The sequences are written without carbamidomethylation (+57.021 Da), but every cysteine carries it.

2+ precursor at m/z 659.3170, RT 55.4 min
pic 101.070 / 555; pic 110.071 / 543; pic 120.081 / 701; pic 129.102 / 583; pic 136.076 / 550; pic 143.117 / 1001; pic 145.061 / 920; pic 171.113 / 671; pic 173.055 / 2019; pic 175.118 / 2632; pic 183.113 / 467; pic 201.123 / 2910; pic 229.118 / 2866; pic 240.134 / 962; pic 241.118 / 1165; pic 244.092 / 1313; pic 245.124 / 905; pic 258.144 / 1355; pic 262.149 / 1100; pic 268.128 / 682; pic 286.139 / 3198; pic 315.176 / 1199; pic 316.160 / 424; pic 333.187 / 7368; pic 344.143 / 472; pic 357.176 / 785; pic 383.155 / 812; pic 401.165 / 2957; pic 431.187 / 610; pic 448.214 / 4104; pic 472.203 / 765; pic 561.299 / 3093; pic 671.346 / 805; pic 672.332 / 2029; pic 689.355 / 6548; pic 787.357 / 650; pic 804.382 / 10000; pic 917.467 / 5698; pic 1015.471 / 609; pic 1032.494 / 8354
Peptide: DGLDLDQIDASR
Certainty: 0.99
Mods: none
Chemical formula: C53H88N16O23
Calculated monoisotopic mass: 1316.6208 Da
Error: -1.0 ppm
Intensity explained: 94%
Backbone bonds with an ion: 10 of 11
Stretches of unproven order: D1-G2
Annotation:
- 175.12: y1
- 262.15: y2
- 333.19: y3
- 448.21: y4
- 561.30: y5
- 689.36: y6
- 804.38: y7
- 917.47: y8
- 1032.49: y9
- 173.06: b2
- 286.14: b3
- 401.17: b4
- 245.12: y2-NH3
- 315.18: y3-H2O
- 316.16: y3-NH3
- 431.19: y4-NH3
- 671.35: y6-H2O
- 672.33: y6-NH3
- 787.36: y7-NH3
- 1015.47: y9-NH3
- 268.13: b3-H2O
- 383.16: b4-H2O
- 145.06: a2
- 258.14: a3
- 143.12: internal GL-CO
- 171.11: internal GL
- 201.12: internal LD-CO
- 229.12: internal LD
- 244.09: internal DQ
- 344.14: internal DLD
- 357.18: internal LDQ
- 472.20: internal DLDQ
- 101.07: immonium Q

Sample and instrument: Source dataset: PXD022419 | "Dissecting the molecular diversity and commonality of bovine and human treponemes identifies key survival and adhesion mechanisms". Recorded for this sample: material: cell pellet. enzyme=trypsin. Spectrometer: Q Exactive.